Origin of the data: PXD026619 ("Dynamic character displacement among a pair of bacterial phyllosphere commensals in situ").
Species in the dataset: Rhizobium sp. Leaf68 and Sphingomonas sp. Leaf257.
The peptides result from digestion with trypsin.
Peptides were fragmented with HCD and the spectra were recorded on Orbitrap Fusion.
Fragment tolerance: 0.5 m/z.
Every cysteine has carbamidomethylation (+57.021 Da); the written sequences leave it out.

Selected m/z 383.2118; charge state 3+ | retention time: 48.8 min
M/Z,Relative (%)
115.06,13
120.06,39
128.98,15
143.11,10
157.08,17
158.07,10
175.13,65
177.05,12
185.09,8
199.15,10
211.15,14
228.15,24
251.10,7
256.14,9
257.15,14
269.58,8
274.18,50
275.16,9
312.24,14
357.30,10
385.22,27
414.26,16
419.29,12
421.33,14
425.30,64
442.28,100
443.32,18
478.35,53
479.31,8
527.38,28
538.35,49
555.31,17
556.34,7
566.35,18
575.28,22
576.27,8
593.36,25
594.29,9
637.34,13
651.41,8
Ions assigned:
442.28  b4
175.13  y1
478.35  y4
274.18  y2
120.06  imm. F
385.22  b3
593.36  y5
228.15  a2
575.28  y5-H2O
443.32  b4 isotope
555.31  b5
414.26  a4
257.15  y2-NH3
421.33  y3
211.15  y3^2+
357.30  a3
256.14  b2 or y2-H2O
594.29  y5 isotope
479.31  y4 isotope
556.34  b5 isotope
Best candidate: RVEGLDGFVR [very high, 99%]
PTMs: none
Formula: C50H82N16O15
Share of listed intensity explained: 62%
Cleavages seen: 7 of 9
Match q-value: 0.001
Stretches of unproven order: R1-E3